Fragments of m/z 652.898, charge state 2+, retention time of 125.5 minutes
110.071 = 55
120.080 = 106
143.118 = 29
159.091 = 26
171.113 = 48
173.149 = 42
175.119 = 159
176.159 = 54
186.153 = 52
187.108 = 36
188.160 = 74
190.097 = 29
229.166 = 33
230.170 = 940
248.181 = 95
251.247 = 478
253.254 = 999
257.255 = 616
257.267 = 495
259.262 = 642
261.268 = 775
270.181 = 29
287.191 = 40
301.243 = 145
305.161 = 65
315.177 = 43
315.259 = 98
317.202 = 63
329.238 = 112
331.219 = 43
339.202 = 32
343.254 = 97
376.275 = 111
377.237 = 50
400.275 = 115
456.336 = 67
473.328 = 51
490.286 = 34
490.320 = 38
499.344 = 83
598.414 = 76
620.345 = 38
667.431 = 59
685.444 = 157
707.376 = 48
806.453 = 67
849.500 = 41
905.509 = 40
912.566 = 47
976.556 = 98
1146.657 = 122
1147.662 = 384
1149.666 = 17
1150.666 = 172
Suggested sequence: (+229.16)-VAVVSVAGAFR (almost certain, 99%)
Molecular formula: C57[13C]4H102N15[15N]O15
Calculated mass: 1303.7815 Da
Cleavages seen: 7 of 10
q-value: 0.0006
Taxon: Mytilus galloprovincialis
Order taken from the database: V6-G8, A9-F10
Explained peaks: 120.08 -> imm F, 175.12 -> y1, 230.17 -> intact tag, 301.24 -> a1, 305.16 -> y2-NH3, 329.24 -> b1, 400.28 -> b2, 499.34 -> b3, 598.41 -> b4, 620.35 -> y6, 667.43 -> b5-H2O, 685.44 -> b5, 707.38 -> y7, 806.45 -> y8, 905.51 -> y9, 912.57 -> b8, 976.56 -> y10

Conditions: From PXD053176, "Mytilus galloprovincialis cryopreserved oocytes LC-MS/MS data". Species of origin: Mytilus galloprovincialis. Recorded for this sample: material: oocytes; multiplexed conditions: seawater control, DMSO 1.5 M, ethylene glycol 1.5 M, each cryoprotectant with flash freezing or monitored slow freezing; fraction: 8. Enzyme used for proteolysis: trypsin. Mass spectrometer used: LTQ Orbitrap Elite.